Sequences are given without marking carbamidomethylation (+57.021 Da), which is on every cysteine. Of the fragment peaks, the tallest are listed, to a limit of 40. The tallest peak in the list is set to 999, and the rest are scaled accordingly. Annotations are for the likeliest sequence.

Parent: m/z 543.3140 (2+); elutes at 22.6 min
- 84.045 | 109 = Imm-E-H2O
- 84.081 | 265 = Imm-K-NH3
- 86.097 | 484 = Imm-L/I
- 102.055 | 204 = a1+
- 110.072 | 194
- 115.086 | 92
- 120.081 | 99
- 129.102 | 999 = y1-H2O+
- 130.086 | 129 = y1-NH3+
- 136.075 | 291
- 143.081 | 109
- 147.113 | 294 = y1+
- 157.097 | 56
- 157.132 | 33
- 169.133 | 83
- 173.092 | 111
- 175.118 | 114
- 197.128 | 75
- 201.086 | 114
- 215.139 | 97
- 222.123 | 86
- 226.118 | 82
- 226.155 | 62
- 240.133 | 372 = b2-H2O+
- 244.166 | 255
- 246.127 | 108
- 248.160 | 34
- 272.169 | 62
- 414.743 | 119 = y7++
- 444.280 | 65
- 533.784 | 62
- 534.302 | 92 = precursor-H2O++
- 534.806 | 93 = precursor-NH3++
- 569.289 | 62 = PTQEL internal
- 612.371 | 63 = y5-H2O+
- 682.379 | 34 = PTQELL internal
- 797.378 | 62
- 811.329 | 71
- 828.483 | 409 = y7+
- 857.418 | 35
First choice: EKPTQELLK 0.90
Share of listed intensity explained: 60%; Bonds covered: 2 of 8; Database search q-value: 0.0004; Order not fixed by the main ion series: E1-K2, P3-L8

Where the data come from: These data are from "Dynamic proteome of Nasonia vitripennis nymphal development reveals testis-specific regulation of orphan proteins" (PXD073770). The biological source of the sample is Nasonia vitripennis. The proteins underwent trypsin digestion. The experiment used Q Exactive HF as its mass spectrometer.